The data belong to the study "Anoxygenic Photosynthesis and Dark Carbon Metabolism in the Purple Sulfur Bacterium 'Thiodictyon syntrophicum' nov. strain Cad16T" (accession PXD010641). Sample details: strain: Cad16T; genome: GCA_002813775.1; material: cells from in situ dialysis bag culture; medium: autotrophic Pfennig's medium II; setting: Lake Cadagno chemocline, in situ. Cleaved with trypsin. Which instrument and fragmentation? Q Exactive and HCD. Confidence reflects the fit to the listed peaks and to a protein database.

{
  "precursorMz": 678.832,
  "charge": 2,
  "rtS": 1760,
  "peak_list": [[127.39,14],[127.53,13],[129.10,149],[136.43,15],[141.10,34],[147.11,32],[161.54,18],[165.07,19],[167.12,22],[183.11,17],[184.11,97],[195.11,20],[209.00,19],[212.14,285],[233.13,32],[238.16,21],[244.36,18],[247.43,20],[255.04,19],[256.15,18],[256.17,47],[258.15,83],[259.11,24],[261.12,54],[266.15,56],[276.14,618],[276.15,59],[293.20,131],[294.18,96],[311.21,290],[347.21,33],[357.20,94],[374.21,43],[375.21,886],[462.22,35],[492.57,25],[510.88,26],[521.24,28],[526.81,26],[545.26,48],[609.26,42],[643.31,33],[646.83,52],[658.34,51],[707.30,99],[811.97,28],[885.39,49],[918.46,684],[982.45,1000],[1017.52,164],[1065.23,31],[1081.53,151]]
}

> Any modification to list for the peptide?
Yes, it has oxidation on M1 and oxidation on M7.

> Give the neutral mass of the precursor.
1355.649 Da, which is the difference m/z − 1.00728 multiplied by 2.

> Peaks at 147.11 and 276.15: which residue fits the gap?
The separation is 129.04, consistent with glutamate (E) at residue mass 129.04.

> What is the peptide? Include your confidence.
M(ox)KVPYLM(ox)ADEK
Conf.: 0.99

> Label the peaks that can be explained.
129.10 y1-18; 147.11 y1; 212.14 b2-64; 233.13 int. PY-28; 258.15 y2-18; 259.11 b2-17; 261.12 int. PY; 276.14 b2; 276.15 y2; 311.21 b3-64; 347.21 a3; 357.20 b3-18; 374.21 int. PYL; 375.21 b3; 462.22 y4; 521.24 int. PYLM(ox); 545.26 y5-64; 609.26 y5; 646.83 prec-64^2+; 658.34 y6-64; 707.30 int. PYLM(ox)AD; 885.39 y7; 918.46 y8-64; 982.45 y8; 1017.52 y9-64

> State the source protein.
Light-harvesting protein (THSYN_31040, A0A2K8UIF9), residues 1 to 11.

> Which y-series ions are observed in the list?
y1, y2, y4, y5, y7 and y8.